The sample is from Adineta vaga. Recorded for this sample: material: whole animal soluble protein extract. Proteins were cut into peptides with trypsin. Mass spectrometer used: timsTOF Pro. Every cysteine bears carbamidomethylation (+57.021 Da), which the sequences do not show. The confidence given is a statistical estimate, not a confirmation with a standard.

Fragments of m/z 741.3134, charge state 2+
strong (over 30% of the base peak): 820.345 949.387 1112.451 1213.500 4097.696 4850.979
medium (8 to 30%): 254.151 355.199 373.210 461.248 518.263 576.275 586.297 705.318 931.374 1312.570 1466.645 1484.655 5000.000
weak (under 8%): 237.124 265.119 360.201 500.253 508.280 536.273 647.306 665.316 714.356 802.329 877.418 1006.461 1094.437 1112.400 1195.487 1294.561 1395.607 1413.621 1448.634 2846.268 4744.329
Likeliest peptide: DDSSAEYQPEANR, probability 0.90
Modifications: none
Chemical formula: C59H88N18O27
Calculated monoisotopic mass: 1480.6066 Da
Error: +3.8 ppm
Cleavages seen: 5 of 12
Protein: GST C-terminal domain-containing protein (EDS130_LOCUS763, A0A813MRZ0)
Neutral mass: 1480.612 Da
Residues the ladder does not order: D1-A5, P9-E10, A11-R13
Peaks accounted for: 586.297 y(5), 877.418 y(7), 714.356 y(6), 360.201 y(3), 1006.461 y(8)